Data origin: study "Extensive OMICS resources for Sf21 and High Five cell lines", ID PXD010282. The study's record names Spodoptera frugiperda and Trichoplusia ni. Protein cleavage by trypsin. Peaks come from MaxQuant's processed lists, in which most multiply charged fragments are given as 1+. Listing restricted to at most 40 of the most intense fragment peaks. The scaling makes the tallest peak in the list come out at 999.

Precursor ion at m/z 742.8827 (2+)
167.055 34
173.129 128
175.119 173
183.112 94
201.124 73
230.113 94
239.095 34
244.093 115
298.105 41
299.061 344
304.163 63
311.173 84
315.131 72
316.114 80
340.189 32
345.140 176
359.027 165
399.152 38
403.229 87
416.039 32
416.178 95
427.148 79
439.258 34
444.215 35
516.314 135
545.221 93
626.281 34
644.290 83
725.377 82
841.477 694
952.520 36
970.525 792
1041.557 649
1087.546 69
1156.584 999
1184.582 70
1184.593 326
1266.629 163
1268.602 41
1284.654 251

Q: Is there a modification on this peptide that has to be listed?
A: No, there is none to report.

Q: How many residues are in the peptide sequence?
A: Length: 13 residues.

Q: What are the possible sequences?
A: {"VTQDAEVPEIVER": "99%"}

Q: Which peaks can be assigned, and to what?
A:
y10: 1156.584
y8: 970.525
y7: 841.477
y9: 1041.557
y11: 1284.654
internal-TQD: 345.140
y1: 175.119
y11-H2O: 1266.629
y4: 516.314
a2: 173.129
internal-QD: 244.093
internal-TQDA: 416.178
internal-TQ: 230.113
b2-H2O: 183.112
y3: 403.229
b3-H2O: 311.173
b6: 644.290
y6-NH3: 725.377
internal-DAE: 316.114
b2: 201.124
internal-QDA: 315.131
y2: 304.163
internal-DAE-H2O: 298.105
y8-H2O: 952.520
b4: 444.215
internal-VPEI: 439.258
b6-H2O: 626.281
internal-PEI: 340.189